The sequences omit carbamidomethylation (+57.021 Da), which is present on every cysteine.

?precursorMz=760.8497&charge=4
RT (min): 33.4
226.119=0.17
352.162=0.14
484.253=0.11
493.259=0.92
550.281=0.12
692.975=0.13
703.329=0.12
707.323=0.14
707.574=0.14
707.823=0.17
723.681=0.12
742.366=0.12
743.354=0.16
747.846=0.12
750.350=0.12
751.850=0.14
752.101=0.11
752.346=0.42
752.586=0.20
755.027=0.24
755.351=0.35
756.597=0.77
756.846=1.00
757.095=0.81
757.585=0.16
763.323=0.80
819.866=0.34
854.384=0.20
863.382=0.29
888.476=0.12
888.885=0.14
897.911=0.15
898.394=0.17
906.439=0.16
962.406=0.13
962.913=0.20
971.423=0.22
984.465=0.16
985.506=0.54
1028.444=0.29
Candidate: VDHILDRSDDEDDISSENPQTDFLHK
Conf.: uncertain, 60%
Precursor neutral mass: 3039.370 Da
Ion assignments:
| m/z | ion |
|---|---|
| 756.846 | precursor-NH3⁴⁺ M+1 |
| 493.259 | y8²⁺ |
| 757.095 | precursor-NH3⁴⁺ M+2 |
| 763.323 | b13²⁺ |
| 756.597 | precursor-NH3⁴⁺ |
| 985.506 | y8 |
| 819.866 | b14²⁺ |
| 863.382 | b15²⁺ |
| 1028.444 | b18²⁺ |
| 971.423 | b17²⁺ |
| 962.913 | b17-NH3²⁺ |
| 854.384 | b15-H2O²⁺ |
| 226.119 | internal PQ |
| 707.823 | y24⁴⁺ M+2 |
| 707.574 | y24⁴⁺ M+1 |
| 352.162 | b3 |
| 707.323 | y24⁴⁺ |
| 962.406 | b17-H2O²⁺ |
| 550.281 | y9²⁺ |
| 484.253 | y8-H2O²⁺ |

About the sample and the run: Fragmentation method: HCD. The peptides are synthetic standards.